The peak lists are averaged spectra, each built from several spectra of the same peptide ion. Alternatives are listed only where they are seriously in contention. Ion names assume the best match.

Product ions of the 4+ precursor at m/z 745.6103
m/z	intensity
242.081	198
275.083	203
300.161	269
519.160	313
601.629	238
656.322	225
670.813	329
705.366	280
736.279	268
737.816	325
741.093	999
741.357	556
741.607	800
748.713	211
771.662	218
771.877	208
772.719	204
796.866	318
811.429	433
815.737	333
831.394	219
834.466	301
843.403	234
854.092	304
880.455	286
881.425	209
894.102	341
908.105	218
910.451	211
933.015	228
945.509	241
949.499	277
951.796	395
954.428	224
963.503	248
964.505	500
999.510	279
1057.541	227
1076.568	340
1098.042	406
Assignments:
ion	m/z
y7	834.466
y8	963.503
y9	1076.568
y14^2	811.429
y16^2	949.499
y19^3	748.713
y23^3	908.105
b6	736.279
y8-18	945.509
b4-17	519.160
precursor-18^4	741.093
precursor-17^4	741.357
precursor-17^4 iso1	741.607
Ranked matches:
- QEYDEAMSQYIHTIGHLEPSYVIQK 90%
Modified residues: none | Theoretical neutral mass: 2978.4120 Da | Bonds covered: 7 of 24

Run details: Sample: Zea mays. Precursors were fragmented using CID.